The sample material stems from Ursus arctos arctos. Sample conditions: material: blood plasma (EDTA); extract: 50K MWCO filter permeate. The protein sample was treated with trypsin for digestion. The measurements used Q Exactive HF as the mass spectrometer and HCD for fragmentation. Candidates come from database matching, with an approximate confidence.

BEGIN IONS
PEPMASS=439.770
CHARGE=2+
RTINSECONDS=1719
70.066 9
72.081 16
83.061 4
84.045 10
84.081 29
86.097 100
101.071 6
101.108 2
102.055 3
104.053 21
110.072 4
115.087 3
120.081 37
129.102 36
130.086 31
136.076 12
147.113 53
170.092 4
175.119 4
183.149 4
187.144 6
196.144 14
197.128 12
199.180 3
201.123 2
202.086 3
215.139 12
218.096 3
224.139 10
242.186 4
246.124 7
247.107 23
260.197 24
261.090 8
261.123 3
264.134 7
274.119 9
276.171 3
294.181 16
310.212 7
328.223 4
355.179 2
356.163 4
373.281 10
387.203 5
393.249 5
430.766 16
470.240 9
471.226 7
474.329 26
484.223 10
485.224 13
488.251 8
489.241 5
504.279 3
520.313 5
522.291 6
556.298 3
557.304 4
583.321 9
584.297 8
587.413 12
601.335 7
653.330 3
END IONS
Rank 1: QYITLLK
Posterior probability: 0.99
Formula: C42H71N9O11 | Theoretical neutral mass: 877.5273 Da | Share of listed intensity explained: 60% | Protein match: Fibrinogen beta chain (FGB, A0A8M1FDK5) | Precursor neutral mass: 877.525 Da | Cleavage: one end was not made by the enzyme | Order taken from the database: Q1-Y2
Marked peaks: 147.113 is y1 +K, 260.197 is y2 +L, 373.281 is y3 +L, 474.329 is y4 +T, 587.413 is y5 +I, 129.102 is y1-H2O, 130.086 is y1-NH3, 242.186 is y2-H2O, 274.119 is b2-H2O, 387.203 is b3-H2O, 488.251 is b4-H2O, 601.335 is b5-H2O, 101.071 is a1, 264.134 is a2, 430.766 is parent-H2O++, 187.144 is internal IT-CO, 197.128 is internal IT-H2O, 215.139 is internal IT, 310.212 is internal ITL-H2O, 328.223 is internal ITL, 84.045 is imm. Q-NH3, 84.081 is imm. K-NH3, 86.097 is imm. L/I, 101.108 is imm. K, 136.076 is imm. Y